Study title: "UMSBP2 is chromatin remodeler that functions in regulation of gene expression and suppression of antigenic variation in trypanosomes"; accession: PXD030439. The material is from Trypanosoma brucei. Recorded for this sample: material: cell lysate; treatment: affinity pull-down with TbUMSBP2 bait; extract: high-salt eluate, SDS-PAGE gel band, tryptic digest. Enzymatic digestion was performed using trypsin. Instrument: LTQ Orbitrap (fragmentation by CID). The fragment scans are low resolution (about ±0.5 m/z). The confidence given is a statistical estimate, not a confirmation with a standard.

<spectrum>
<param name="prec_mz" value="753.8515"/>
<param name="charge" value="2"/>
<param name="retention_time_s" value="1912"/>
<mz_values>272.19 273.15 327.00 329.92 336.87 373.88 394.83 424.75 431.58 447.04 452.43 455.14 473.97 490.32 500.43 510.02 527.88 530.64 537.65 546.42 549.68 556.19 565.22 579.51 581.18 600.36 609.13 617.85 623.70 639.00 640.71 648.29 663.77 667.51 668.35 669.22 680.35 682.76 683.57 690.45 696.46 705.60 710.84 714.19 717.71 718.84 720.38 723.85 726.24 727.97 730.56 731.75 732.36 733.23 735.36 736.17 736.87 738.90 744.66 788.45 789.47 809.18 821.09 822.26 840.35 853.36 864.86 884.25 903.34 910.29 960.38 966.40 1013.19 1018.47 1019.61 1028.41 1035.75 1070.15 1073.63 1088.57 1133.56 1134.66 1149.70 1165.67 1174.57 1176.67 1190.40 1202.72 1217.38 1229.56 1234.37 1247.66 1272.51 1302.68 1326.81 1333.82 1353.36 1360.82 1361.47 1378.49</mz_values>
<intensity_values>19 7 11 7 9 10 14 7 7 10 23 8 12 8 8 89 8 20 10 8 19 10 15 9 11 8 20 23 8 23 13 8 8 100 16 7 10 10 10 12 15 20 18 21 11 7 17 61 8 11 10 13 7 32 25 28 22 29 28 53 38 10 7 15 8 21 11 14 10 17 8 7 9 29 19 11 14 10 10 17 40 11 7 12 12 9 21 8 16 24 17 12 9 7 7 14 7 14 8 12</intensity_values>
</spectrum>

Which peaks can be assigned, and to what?
788.45 -> y6 | 394.83 -> y6^2 | 903.34 -> y7 | 452.43 -> y7^2 | 1018.47 -> y8 | 510.02 -> y8^2 | 1133.56 -> y9 | 1234.37 -> y10 | 617.85 -> y10^2 | 1333.82 -> y11 | 667.51 -> y11^2 | 1190.40 -> b9 | 1247.66 -> b10 | 1229.56 -> b10-H2O | 1019.61 -> y8 13C | 1134.66 -> y9 13C

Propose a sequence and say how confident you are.
(+42.01)-MVTDDDWREGLK
How sure: 0.99

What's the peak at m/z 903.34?
The identity of the m/z 903.34 peak is y7: the last 7 residues (DWREGLK), charge 1+.

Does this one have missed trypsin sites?
1 in total, after R8.